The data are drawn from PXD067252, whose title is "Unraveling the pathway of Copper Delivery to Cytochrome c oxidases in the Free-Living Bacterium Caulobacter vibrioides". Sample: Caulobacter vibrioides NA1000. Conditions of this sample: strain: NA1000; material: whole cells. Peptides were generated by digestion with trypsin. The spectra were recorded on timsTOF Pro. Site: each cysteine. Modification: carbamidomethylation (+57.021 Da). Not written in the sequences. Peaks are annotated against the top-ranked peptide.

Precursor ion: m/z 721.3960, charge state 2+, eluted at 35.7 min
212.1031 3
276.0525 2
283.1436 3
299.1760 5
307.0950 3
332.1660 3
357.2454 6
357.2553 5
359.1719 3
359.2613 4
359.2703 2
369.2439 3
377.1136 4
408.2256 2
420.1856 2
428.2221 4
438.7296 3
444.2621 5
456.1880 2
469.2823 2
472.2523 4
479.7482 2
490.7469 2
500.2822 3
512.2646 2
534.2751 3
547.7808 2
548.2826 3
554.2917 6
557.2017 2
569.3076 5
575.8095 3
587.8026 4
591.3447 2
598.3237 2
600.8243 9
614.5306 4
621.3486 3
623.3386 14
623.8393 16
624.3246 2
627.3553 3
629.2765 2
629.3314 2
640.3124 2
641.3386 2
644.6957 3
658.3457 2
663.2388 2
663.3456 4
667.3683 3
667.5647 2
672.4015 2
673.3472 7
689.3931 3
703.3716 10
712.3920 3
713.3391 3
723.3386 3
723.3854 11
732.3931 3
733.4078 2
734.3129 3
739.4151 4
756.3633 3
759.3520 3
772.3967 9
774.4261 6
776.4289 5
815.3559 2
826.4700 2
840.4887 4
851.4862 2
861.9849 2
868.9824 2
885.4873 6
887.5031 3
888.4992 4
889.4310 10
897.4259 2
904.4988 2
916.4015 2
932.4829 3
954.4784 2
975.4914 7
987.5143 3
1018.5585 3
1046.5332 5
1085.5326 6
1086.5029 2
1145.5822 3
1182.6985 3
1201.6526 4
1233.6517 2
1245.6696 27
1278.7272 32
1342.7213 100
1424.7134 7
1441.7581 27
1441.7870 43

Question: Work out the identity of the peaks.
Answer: [(357.2454, "y3"), (774.4261, "y7"), (887.5031, "y8"), (1245.6696, "y12"), (623.3386, "y12^2"), (1342.7213, "y13"), (408.2256, "b5"), (739.4151, "b8"), (1278.7272, "y13-64"), (663.3456, "y13-17^2"), (712.3920, "prec-18^2"), (1441.7870, "prec"), (212.1031, "PGG internal"), (332.1660, "IAM[+15.9949] internal"), (359.1719, "PGGF internal"), (569.3076, "PPGGFI internal"), (623.8393, "y12^2+i")]

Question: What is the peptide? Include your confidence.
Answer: VPPGGFIAM[+15.9949]AQPLK, 99%

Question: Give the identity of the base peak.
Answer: You are looking at y13 at m/z 1342.7213, which corresponds to the last 13 residues (PPGGFIAMAQPLK), charge 1+.

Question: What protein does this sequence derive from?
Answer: Cytochrome c1 (CCNA_00507, A0A0H3C704), residues 201 to 214.

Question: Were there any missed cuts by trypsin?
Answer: No, none.

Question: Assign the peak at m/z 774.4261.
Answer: m/z: 774.4261 | Ion: y7 | Description: the last 7 residues (AMAQPLK), charge 1+